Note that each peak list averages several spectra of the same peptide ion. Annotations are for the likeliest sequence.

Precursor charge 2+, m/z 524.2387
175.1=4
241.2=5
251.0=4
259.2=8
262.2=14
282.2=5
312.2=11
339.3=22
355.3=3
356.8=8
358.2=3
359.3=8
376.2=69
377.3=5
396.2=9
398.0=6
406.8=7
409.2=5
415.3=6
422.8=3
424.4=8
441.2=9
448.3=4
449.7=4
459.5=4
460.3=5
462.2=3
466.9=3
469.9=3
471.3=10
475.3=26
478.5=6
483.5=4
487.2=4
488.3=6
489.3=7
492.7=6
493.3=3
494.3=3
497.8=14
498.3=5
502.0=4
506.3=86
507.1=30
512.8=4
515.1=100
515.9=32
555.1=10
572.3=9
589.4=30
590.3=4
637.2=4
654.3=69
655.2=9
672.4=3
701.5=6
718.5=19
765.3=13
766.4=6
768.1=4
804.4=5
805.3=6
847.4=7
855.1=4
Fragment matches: y1 at 175.1 | y2 at 262.2 | y3 at 376.2 | y4 at 475.3 | y5 at 589.4 | y6 at 718.5 | y7 at 847.4 | b6 at 672.4 | y3-H2O at 358.2 | y3-NH3 at 359.3 | y5-NH3 at 572.3 | b3-H2O at 312.2 | b4-H2O at 441.2 | b6-H2O at 654.3 | parent-H2O++ at 515.1 | y3 isotope at 377.3 | y5 isotope at 590.3 | b6-H2O isotope at 655.2
Proposed peptide: EAEENVNSR, almost certain
Modifications: none | Calculated monoisotopic mass: 1046.4629 Da | Explained intensity: 49% | From protein: Uncharacterized protein C4F10.09c (SPAC4F10.09c, O36021) | Protein's organism: Schizosaccharomyces pombe

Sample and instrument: The sample material stems from Schizosaccharomyces pombe. Fragmentation mode: CID. Fragment tolerance: 0.5 m/z.